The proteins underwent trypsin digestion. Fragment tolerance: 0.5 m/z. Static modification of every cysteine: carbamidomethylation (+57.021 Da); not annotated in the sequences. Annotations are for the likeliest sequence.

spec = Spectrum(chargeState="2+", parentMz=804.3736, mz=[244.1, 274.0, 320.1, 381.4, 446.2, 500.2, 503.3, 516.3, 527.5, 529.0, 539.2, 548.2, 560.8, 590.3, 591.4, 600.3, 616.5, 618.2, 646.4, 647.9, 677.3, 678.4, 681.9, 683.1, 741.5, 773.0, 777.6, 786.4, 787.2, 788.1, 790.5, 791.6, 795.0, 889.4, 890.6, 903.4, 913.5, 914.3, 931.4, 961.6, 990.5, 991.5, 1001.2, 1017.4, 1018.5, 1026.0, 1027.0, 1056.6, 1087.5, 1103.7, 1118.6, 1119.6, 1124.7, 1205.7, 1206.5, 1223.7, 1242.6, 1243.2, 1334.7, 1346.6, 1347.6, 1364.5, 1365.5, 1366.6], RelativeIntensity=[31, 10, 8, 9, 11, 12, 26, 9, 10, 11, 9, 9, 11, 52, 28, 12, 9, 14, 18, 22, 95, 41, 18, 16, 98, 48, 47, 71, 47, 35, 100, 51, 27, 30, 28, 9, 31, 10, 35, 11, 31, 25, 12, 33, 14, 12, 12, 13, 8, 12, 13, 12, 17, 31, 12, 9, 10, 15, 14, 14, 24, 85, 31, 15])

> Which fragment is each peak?
244.1 [y2 +PK] | 446.2 [y4 +SD] | 503.3 [y5 +G] | 590.3 [y6 +S] | 677.3 [y7 +S] | 790.5 [y8 +L] | 889.4 [y9 +V] | 990.5 [y10 +T] | 1118.6 [y11 +Q] | 1205.7 [y12 +S] | 1334.7 [y13 +E] | 274.0 [b3 +SEG] | 618.2 [b6 +ESQ] | 931.4 [b9 +TVL] | 1364.5 [b14] | 600.3 [b6-H2O] | 1087.5 [b11-H2O] | 1346.6 [b14-H2O] | 1347.6 [b14-NH3] | 903.4 [a9] | 678.4 [y7+i] | 791.6 [y8+i] | 991.5 [y10+i] | 1119.6 [y11+i] | 1206.5 [y12+i] | 1365.5 [b14+i]

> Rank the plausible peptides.
- SEGESQTVLSSGSDPK, 99%

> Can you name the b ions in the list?
b3, b6, b9 and b14.